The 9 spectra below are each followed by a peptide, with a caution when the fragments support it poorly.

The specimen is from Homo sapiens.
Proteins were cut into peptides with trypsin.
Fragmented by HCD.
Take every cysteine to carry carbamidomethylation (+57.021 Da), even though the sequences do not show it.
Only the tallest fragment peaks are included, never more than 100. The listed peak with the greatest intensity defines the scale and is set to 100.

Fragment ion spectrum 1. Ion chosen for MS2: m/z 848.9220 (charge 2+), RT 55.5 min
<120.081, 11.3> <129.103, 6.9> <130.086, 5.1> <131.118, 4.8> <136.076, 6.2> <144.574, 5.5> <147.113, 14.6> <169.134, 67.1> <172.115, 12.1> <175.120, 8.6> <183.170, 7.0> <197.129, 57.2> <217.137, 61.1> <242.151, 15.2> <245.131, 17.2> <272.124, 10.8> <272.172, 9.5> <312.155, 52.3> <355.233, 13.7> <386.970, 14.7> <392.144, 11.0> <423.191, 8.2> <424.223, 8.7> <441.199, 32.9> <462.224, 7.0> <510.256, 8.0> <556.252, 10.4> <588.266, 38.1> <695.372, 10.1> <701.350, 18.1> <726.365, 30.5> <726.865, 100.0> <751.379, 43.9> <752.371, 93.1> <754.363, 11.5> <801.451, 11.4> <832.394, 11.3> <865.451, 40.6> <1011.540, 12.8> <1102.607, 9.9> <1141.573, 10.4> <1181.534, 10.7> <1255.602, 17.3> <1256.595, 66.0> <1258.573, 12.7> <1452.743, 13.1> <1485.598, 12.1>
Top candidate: MLPVDEFLPVM(ox)FDK, 75% / other, 25%
Measured neutral mass: 1695.829 Da
Annotated peaks:
  120.08 imm. F
  129.10 y1-H2O
  130.09 y1-NH3
  147.11 y1
  169.13 internal-PV-CO
  197.13 internal-PV
  217.14 a2
  245.13 b2
  312.16 internal-PVD
  392.14 internal-DEF
  424.22 y7-H2O 2+
  441.20 internal-PVDE
  556.25 y4
  588.27 internal-PVDEF
  701.35 internal-PVDEFL
  726.87 y12 2+
  752.37 y6
  801.45 y7-CH4SO
  832.39 b7
  865.45 y7
  1141.57 b10
  1256.60 y10

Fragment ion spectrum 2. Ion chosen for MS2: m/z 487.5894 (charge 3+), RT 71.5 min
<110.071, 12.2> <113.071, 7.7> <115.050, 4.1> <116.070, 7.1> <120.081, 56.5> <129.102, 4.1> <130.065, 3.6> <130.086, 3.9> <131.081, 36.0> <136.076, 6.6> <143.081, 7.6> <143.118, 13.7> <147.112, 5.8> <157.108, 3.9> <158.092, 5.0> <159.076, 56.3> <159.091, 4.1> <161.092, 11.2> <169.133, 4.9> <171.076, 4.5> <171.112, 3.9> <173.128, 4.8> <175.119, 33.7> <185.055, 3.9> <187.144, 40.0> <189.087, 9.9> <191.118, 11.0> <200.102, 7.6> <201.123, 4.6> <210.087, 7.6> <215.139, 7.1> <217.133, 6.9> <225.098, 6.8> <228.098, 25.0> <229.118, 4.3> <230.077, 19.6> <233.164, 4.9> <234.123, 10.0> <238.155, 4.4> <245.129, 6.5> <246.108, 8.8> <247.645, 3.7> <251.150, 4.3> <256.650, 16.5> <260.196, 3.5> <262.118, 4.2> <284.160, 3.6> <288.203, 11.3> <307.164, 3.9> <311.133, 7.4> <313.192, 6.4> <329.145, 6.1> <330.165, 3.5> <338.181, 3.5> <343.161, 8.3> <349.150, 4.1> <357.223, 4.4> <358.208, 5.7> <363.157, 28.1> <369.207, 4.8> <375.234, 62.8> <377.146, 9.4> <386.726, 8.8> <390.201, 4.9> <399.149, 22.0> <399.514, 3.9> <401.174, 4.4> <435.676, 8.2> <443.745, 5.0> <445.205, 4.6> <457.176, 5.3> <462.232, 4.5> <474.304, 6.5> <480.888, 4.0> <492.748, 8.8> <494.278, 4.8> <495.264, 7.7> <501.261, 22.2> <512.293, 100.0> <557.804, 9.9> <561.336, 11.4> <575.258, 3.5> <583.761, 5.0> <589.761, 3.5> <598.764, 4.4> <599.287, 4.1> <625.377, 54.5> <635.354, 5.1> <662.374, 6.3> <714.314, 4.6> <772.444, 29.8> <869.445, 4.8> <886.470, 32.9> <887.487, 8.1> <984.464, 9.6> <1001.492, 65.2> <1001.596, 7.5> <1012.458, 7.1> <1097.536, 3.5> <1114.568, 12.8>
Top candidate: TGSTIDNFLHSLR, 99%
Monoisotopic mass: 1459.7419 Da
Bond coverage: 11 of 12
Measured neutral mass: 1459.746 Da
Annotated peaks:
  110.07 imm. H
  120.08 imm. F
  131.08 a2
  157.11 y1-H2O
  158.09 y1-NH3
  159.08 b2
  161.09 internal-ST-CO
  171.08 internal-ST-H2O
  173.13 internal-SL-CO
  175.12 y1
  187.14 internal-TI-CO
  189.09 internal-ST
  201.12 internal-SL
  215.14 internal-TI
  225.10 internal-HS
  228.10 b3-H2O
  229.12 internal-ID
  230.08 internal-DN
  234.12 internal-NF-CO
  246.11 b3
  247.65 y4-H2O 2+
  251.15 internal-LH
  256.65 y4 2+
  262.12 internal-NF
  288.20 y2
  313.19 y5 2+
  329.15 b4-H2O
  330.17 internal-TID
  338.18 internal-LHS
  343.16 internal-IDN
  357.22 y3-H2O
  358.21 y3-NH3
  375.23 y3
  377.15 internal-DNF
  386.73 y6 2+
  443.75 y7 2+
  492.75 y8-NH3 2+
  494.28 y4-H2O
  495.26 y4-NH3
  501.26 y8 2+
  512.29 y4
  557.80 y9 2+
  625.38 y5
  772.44 y6

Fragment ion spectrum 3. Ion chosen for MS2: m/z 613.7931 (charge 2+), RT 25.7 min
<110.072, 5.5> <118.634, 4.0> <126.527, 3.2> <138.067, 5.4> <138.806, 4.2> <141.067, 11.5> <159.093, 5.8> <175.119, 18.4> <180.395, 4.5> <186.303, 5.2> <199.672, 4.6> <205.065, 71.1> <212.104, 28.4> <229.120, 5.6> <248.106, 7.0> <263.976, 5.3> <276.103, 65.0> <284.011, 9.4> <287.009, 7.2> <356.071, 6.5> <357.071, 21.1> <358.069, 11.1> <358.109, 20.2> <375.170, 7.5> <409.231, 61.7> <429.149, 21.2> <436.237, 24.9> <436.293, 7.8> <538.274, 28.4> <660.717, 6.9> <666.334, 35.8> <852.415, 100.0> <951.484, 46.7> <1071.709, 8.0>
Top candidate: M(ox)GAVWQEPHR, 99%
Monoisotopic mass: 1225.5662 Da
Bond coverage: 7 of 9
Measured neutral mass: 1225.572 Da
Annotated peaks:
  110.07 imm. H
  141.07 b2-CH4SO
  159.09 imm. W
  175.12 y1
  205.07 b2
  212.10 b3-CH4SO
  248.11 a3
  276.10 b3
  375.17 b4
  409.23 y3
  538.27 y4
  666.33 y5
  852.42 y6
  951.48 y7

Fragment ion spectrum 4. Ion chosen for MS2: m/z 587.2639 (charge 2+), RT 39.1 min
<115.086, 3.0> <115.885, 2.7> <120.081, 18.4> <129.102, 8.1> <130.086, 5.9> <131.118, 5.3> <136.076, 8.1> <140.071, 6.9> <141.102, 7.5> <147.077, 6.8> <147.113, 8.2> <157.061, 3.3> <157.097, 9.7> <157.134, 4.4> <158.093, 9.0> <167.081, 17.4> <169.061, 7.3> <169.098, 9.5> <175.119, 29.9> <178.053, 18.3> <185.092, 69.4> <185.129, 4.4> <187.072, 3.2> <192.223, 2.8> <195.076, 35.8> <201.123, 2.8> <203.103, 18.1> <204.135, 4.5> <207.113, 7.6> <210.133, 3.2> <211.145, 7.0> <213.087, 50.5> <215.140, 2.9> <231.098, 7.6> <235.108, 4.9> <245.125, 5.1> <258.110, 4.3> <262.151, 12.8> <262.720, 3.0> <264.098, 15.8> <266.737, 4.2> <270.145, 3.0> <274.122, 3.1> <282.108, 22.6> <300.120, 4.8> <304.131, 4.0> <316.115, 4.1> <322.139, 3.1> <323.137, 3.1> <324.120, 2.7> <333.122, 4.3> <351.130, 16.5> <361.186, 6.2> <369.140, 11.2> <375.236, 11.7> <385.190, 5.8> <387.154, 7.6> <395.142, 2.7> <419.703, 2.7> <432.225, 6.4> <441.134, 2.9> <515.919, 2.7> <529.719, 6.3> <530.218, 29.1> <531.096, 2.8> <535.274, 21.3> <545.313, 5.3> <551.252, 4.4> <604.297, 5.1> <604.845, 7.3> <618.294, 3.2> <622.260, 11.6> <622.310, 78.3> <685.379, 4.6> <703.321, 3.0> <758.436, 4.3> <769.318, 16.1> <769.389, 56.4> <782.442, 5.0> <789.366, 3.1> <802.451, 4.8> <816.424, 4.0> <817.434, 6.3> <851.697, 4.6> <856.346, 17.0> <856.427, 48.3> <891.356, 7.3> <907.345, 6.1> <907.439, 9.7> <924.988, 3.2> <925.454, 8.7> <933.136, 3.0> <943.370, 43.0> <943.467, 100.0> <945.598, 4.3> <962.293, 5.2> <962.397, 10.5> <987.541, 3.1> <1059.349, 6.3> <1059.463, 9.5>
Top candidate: (ac)-STSSFSCLSR, 99%
Monoisotopic mass: 1172.5132 Da
Bond coverage: 5 of 9
Measured neutral mass: 1172.513 Da
Annotated peaks:
  120.08 imm. F
  158.09 y1-NH3
  175.12 y1
  203.10 a2
  213.09 b2-H2O
  231.10 b2
  245.13 y2-NH3
  262.15 y2
  300.12 b3-H2O
  375.24 y3
  385.19 y6 2+
  387.15 b4-H2O

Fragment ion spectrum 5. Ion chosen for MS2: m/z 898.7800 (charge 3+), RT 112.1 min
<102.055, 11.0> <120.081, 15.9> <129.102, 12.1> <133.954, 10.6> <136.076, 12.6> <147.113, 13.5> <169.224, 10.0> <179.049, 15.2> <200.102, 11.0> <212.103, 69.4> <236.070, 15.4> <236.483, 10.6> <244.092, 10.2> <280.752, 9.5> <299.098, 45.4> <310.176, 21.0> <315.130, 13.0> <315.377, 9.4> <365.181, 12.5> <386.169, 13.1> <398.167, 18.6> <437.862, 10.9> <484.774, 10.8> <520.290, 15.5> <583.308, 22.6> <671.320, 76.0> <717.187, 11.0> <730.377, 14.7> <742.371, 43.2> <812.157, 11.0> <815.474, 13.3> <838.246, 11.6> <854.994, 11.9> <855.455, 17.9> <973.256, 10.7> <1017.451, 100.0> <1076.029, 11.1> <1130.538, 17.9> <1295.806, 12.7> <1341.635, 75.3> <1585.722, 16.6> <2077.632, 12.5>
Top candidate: N(deam)NSVVQVLLAAGADPNLGDDFSSVYK, 50% / NN(deam)SVVQVLLAAGADPNLGDDFSSVYK, 40%
The doubt is over which residue is modified.
Measured neutral mass: 2693.318 Da
Annotated peaks (first sequence):
  120.08 imm. F
  129.10 y1-H2O
  136.08 imm. Y
  147.11 y1
  200.10 internal-AAG
  212.10 internal-PN
  244.09 internal-GAD
  299.10 b3-H2O
  310.18 y2
  315.13 internal-AGAD
  398.17 b4-H2O
  583.31 y5
  671.32 y12 2+
  730.38 y6
  742.37 b7
  855.46 b8
  1017.45 y9
  1130.54 y10
  1341.64 y12

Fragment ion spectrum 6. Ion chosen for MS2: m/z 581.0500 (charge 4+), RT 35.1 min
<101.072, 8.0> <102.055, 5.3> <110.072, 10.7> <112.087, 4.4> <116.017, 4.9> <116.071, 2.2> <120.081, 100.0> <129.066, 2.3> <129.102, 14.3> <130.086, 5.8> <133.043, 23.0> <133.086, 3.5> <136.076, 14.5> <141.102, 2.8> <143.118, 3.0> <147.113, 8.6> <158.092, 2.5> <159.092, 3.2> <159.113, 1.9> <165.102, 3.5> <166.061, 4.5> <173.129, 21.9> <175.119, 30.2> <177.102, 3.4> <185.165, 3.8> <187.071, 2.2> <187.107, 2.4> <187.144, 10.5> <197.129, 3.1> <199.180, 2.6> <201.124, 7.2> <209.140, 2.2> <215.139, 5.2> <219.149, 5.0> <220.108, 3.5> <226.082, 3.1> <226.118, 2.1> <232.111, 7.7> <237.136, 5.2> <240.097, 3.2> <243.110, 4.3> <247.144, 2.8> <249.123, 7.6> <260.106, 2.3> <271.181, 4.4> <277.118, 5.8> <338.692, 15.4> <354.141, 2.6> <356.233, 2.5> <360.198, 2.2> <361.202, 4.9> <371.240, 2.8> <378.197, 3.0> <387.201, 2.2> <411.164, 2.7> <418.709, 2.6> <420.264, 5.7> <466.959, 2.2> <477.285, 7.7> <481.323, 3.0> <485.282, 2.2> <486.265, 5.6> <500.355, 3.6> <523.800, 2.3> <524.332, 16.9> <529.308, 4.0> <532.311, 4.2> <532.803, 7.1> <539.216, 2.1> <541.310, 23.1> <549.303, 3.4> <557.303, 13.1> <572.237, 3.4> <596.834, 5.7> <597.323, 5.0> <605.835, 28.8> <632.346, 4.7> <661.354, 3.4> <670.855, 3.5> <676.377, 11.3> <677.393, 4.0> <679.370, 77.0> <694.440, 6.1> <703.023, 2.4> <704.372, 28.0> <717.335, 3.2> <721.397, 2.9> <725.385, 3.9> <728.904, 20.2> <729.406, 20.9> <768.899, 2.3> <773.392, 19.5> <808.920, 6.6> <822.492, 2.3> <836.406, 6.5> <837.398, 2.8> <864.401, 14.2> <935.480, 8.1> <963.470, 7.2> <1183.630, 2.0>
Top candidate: TIRDAFCVFEQNQGLPLRR at M+1, 90%
Monoisotopic mass: 2319.1906 Da
Bond coverage: 14 of 18
Measured neutral mass: 2320.171 Da (M+1 peak)
Annotated peaks:
  101.07 imm. Q
  102.06 imm. E
  112.09 imm. R-NH3
  120.08 imm. F
  133.04 imm. C(cam)
  158.09 y1-NH3
  175.12 y1
  187.07 internal-DA
  187.14 a2
  197.13 b2-H2O
  215.14 b2
  219.15 internal-VF-CO
  232.11 internal-CV-CO
  243.11 internal-QN
  247.14 internal-VF
  249.12 internal-FE-CO
  260.11 internal-CV
  271.18 y4 2+
  277.12 internal-FE
  356.23 y6 2+
  371.24 b3
  420.26 y7 2+
  477.29 y8 2+
  486.27 b4
  524.33 y4-NH3
  529.31 a5
  532.80 y9-NH3 2+
  541.31 y9 2+
  557.30 b5
  596.83 y10-H2O 2+
  597.32 y10-NH3 2+
  605.84 y10 2+
  670.86 y11-NH3 2+
  676.38 a6
  679.37 y11 2+
  694.44 y6-NH3
  704.37 b6
  728.90 y12 2+
  729.41 y12 2+ 13C
  808.92 y13 2+
  822.49 y7-NH3
  836.41 a7
  864.40 b7
  935.48 a8
  963.47 b8

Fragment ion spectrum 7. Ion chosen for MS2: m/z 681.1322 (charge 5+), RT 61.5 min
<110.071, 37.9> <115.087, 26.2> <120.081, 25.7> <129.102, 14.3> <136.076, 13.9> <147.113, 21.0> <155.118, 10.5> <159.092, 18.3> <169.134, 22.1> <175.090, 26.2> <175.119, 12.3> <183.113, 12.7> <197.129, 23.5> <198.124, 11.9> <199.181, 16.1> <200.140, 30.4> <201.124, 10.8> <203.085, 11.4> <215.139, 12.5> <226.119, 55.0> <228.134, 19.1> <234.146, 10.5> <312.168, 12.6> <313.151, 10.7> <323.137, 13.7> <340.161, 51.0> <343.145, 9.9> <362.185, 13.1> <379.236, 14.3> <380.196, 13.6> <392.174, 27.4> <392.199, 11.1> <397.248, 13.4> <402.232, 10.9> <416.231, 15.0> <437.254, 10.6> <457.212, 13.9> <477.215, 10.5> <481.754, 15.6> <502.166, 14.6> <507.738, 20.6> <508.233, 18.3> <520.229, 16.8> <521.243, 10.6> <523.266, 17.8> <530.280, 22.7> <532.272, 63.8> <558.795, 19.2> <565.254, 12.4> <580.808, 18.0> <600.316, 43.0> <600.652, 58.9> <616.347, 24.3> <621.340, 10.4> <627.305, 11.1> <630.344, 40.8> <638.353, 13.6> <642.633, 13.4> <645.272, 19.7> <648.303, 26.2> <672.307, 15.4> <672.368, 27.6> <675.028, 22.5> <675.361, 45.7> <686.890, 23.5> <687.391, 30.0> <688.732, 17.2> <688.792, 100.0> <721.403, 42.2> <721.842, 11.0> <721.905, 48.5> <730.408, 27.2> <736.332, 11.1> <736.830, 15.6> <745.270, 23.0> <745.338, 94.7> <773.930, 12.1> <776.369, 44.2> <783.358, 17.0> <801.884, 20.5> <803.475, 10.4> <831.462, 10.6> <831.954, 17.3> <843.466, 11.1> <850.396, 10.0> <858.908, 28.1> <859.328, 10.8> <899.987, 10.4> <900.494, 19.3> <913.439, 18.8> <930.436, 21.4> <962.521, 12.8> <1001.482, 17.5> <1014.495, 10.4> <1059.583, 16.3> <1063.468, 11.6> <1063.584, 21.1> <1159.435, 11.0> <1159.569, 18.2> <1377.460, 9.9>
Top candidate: VSIHSLGHMTPVLSPQNLLSCDTHQQQGCR at M+1, 90%
Monoisotopic mass: 3399.6234 Da
Bond coverage: 21 of 29
Measured neutral mass: 3400.625 Da (M+1 peak)
Annotated peaks:
  110.07 imm. H
  175.12 y1
  392.17 y3
  416.23 b8 2+
  437.25 b4
  457.21 y7 2+
  481.75 b9 2+
  507.74 y8 2+
  520.23 y4
  523.27 b10-H2O 2+
  532.27 b10 2+
  565.25 y9 2+
  580.81 b11 2+
  600.32 b17 3+
  600.65 b17 3+ 13C
  621.34 b12-H2O 2+
  630.34 b12 2+
  645.27 y10 2+
  648.30 y5
  686.89 b13 2+
  687.39 b13 2+ 13C
  688.79 y11 2+
  721.40 b14-H2O 2+
  721.91 b14-H2O 2+ 13C
  730.41 b14 2+
  736.33 y12-H2O 2+
  736.83 y12-H2O 2+ 13C
  745.34 y12 2+
  776.37 y6
  801.88 y13 2+
  831.46 b8
  858.91 y14 2+
  899.99 b17 2+
  900.49 b17 2+ 13C

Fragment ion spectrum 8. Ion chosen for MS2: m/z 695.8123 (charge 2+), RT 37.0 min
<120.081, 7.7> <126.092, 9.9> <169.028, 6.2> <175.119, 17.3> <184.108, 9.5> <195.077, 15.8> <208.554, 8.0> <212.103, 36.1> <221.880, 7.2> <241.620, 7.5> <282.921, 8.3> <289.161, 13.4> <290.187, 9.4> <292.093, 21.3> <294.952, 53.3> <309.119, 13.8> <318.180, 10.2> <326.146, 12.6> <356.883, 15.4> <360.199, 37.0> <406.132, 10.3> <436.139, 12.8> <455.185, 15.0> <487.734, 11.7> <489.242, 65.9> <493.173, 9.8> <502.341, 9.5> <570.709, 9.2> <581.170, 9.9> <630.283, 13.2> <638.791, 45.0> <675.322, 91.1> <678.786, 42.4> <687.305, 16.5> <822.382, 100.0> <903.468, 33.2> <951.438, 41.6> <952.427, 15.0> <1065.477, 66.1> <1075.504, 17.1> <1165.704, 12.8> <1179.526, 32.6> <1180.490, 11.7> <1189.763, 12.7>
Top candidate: NPNNEFWEANR, 99%
Monoisotopic mass: 1389.6062 Da
Bond coverage: 10 of 10
Measured neutral mass: 1389.610 Da
Annotated peaks:
  120.08 imm. F
  175.12 y1
  184.11 a2
  195.08 b2-NH3
  212.10 b2
  289.16 y2
  309.12 b3-NH3
  326.15 b3
  360.20 y3
  489.24 y4
  638.79 y10 2+
  675.32 y5
  822.38 y6
  951.44 y7
  1065.48 y8
  1179.53 y9

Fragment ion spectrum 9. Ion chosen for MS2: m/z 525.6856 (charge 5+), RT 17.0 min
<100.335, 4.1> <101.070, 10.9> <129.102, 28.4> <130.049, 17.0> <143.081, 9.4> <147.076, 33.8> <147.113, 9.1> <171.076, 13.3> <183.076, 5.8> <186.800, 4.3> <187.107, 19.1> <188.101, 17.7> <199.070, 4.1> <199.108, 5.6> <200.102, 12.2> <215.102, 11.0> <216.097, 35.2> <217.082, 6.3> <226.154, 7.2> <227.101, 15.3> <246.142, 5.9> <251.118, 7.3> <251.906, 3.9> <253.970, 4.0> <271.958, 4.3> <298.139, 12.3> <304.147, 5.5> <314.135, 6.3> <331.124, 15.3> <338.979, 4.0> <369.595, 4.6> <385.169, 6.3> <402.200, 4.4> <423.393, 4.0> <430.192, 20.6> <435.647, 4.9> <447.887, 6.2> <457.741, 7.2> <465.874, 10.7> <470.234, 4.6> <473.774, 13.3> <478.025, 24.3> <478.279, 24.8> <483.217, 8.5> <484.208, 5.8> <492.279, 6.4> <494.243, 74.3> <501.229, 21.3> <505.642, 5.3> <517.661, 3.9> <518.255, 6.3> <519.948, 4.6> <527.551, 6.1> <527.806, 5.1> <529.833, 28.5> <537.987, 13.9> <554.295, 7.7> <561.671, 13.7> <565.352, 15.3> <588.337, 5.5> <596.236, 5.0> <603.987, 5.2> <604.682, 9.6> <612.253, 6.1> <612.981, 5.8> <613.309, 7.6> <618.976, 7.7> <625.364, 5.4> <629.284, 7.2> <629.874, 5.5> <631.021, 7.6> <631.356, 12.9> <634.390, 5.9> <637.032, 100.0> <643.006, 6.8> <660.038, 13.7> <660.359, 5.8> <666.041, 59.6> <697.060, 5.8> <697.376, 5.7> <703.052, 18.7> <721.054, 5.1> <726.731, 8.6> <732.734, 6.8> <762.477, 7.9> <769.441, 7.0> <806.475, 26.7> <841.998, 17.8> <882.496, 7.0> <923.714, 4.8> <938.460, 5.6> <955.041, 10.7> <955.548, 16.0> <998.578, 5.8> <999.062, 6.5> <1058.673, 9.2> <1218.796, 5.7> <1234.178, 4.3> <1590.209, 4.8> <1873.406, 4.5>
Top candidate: NTDVAQSPEAPKQEAPAKKKSGSKK, 99%
Monoisotopic mass: 2623.3929 Da
Bond coverage: 16 of 24
Measured neutral mass: 2623.392 Da
Annotated peaks:
  101.07 imm. Q
  129.10 y1-H2O
  147.11 y1
  187.11 internal-DV-CO
  188.10 a2
  199.07 b2-NH3
  199.11 internal-PE-CO
  200.10 internal-AQ
  215.10 internal-DV
  216.10 b2
  217.08 internal-TD
  226.15 internal-PK
  227.10 internal-PE
  298.14 internal-PEA
  314.14 internal-SPE
  331.12 b3
  385.17 internal-SPEA
  402.20 a4
  430.19 b4
  483.22 b5-H2O
  484.21 b5-NH3
  501.23 b5
  505.64 y14 3+
  529.83 y10 2+
  537.99 y15 3+
  554.30 internal-PKQEA
  561.67 y16 3+
  565.35 y11 2+
  604.68 y17 3+
  612.25 b6-NH3
  629.28 b6
  629.87 y12 2+
  634.39 y6
  637.03 y18 3+
  666.04 y19 3+
  762.48 y7
  806.48 y15 2+
  842.00 y16 2+
  955.04 y18 2+
  955.55 y18 2+ 13C
  998.58 y19 2+
  1058.67 y10